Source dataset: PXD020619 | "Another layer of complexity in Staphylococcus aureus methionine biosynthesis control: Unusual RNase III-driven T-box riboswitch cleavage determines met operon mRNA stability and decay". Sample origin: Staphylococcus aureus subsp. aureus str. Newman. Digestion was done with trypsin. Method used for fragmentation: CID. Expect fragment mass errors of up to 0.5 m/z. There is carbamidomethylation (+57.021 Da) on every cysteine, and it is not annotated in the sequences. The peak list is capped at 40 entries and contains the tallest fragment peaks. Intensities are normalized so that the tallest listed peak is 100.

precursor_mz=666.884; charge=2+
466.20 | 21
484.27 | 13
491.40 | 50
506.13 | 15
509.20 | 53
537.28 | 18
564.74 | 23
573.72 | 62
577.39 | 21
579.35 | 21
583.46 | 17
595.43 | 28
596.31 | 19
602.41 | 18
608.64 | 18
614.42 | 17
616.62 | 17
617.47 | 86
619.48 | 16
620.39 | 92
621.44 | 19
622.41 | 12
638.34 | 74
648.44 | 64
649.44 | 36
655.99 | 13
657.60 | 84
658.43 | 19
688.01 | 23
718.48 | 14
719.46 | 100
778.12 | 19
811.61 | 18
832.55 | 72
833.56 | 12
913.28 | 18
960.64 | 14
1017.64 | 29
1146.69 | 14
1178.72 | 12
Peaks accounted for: 484.27 (b5-NH3), 491.40 (y4), 509.20 (y9++), 573.72 (y10++), 602.41 (y5-H2O), 614.42 (b6), 617.47 (y11++), 620.39 (y5), 621.44 (y5 iso1), 657.60 (parent-H2O++), 719.46 (y6), 832.55 (y7), 833.56 (y7 iso1), 960.64 (y8), 1017.64 (y9), 1146.69 (y10), 1178.72 (b11)
ID: VSEGQLVEAVR[Label:13C(6)15N(4)]K[Label:13C(6)15N(2)] (0.99)
Mods: a heavy SILAC label on R11 and a heavy SILAC label on K12; Elemental formula: C44[13C]12H99N11[15N]6O19; Matched intensity: 58%; Backbone bonds with an ion: 9 of 11; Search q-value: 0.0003; Source protein: S-adenosylmethionine synthase (metK, A6QHX0); Stretches of unproven order: A9-R11